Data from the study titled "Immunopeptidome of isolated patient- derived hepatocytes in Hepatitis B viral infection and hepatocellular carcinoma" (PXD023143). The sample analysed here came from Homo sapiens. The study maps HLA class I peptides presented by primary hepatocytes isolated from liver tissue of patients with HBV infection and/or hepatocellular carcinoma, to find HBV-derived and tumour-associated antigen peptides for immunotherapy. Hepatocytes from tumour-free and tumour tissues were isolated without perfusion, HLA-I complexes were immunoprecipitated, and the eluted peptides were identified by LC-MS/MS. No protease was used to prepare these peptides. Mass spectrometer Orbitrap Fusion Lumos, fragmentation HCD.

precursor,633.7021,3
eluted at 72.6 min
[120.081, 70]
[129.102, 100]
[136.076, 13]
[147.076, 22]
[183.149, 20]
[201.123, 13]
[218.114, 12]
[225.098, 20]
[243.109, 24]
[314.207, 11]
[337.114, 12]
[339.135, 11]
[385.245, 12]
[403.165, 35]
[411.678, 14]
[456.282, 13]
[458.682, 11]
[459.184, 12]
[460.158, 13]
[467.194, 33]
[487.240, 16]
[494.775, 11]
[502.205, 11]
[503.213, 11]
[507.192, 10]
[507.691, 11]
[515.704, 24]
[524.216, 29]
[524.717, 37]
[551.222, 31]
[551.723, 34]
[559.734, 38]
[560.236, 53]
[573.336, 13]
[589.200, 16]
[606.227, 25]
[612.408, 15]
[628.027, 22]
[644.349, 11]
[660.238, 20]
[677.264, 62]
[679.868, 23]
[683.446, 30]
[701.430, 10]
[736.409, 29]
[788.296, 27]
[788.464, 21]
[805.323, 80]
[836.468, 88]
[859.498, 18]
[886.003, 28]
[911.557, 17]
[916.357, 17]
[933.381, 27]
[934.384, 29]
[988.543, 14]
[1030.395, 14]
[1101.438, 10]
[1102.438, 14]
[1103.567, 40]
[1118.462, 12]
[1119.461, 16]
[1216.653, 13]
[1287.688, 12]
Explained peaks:
mz,ion
147.076,y1 +Q
218.114,y2 +A
573.336,y5 +KLN
701.430,y6 +K
788.464,y7 +S
859.498,y8 +A
988.543,y9 +E
494.775,y9 2+
1103.567,y10 +D
1216.653,y11 +I
1287.688,y12 +A
644.349,y12 2+
679.868,y13 2+ +A
736.409,y14 2+ +L
836.468,y16 2+ +SI
886.003,y17 2+ +V
612.408,b6
683.446,b7 +A
911.557,b9 +ID
456.282,b9 2+
628.027,p-NH3 3+
314.207,int SIL
385.245,int SILA
Best match: KVSILAAIDEASKKLNAQ
Assignment confidence: high
Other contenders: none close
Theoretical neutral mass: 1898.0837 Da; Mass error: +0.4 ppm; Explained intensity: 31%; Bonds covered: 14 of 17; Protein match: Apolipoprotein A-I (APOA1, P15497); Protein positions: 248-265; Organism: Bos taurus; Residues whose order the peaks leave open: S3-I4, K14-N16